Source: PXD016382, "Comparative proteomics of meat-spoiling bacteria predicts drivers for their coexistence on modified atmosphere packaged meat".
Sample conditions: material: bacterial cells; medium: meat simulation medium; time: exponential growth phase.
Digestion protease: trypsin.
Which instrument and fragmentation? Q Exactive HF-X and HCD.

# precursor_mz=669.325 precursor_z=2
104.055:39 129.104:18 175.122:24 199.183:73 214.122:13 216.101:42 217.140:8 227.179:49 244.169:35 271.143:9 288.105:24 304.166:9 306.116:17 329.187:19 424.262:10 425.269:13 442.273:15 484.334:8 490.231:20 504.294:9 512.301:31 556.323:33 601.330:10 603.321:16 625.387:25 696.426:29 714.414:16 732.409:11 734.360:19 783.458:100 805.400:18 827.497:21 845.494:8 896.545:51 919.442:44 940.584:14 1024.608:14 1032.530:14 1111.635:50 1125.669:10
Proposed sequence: SSMINAMLGEER
Est. probability: 99%
Mods: none
Calculated monoisotopic mass: 1336.6115 Da
Bond coverage: 8 of 11
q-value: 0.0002
Source protein: GTPase Der (der, A0A1D2JX04)
Residues: 189-200
Precursor neutral mass: 1336.635 Da
Residues whose order the peaks leave open: S1-M3, G9-E10
Marked peaks: 104.055 M immonium, 175.122 y1, 288.105 b3-H2O, 304.166 y2, 306.116 b3, 490.231 y4, 603.321 y5, 734.360 y6, 805.400 y7, 919.442 y8, 1032.530 y9
Likely co-fragmented peptide: LLSQLSALSHIR (2+), giving 227.179 b2, 425.269 y3, 442.273 b4, 512.301 y4, 625.387 y5, 696.426 y6, 783.458 y7, 896.545 y8, 1024.608 y9, 1111.635 y10